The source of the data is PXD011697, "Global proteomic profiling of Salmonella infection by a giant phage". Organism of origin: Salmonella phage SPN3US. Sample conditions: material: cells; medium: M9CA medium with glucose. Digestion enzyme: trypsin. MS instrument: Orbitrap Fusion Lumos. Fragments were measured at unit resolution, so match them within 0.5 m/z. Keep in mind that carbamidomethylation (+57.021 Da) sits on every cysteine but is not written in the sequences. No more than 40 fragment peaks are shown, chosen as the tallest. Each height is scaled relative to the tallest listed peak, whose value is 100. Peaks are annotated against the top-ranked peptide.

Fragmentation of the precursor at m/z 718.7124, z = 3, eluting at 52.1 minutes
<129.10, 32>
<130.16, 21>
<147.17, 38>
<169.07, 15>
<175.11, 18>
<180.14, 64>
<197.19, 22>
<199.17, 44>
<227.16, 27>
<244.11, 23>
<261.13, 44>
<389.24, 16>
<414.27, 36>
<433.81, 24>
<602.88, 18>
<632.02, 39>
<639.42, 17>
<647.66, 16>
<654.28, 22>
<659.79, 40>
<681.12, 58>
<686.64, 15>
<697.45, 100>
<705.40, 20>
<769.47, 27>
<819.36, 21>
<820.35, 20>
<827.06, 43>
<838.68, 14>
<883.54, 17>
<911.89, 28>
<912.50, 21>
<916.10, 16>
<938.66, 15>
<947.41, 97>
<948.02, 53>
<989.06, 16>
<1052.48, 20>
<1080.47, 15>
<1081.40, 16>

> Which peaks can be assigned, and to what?
y1-H2O 129.10
y1 147.17
b2 261.13
b4 389.24
y4 414.27
y8++ 433.81
y18+++ 632.02
y6 639.42
y13++ 705.40
y14++ 769.47
y15++ 827.06
y16++ 883.54
y17++ 911.89
y18-H2O++ 938.66
y18++ 947.41
y10 1052.48

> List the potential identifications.
IM[Oxidation]AGLDKDIEGEARPQPGIK
Certainty: near certain, 99%

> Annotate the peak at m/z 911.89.
The m/z 911.89 peak is y17++, meaning the last 17 residues (GLDKDIEGEARPQPGIK), charge 2+.

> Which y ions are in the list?
y1, y4, y6, y8, y10, y13, y14, y15, y16, y17 and y18.

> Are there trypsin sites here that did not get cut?
1, namely after K7.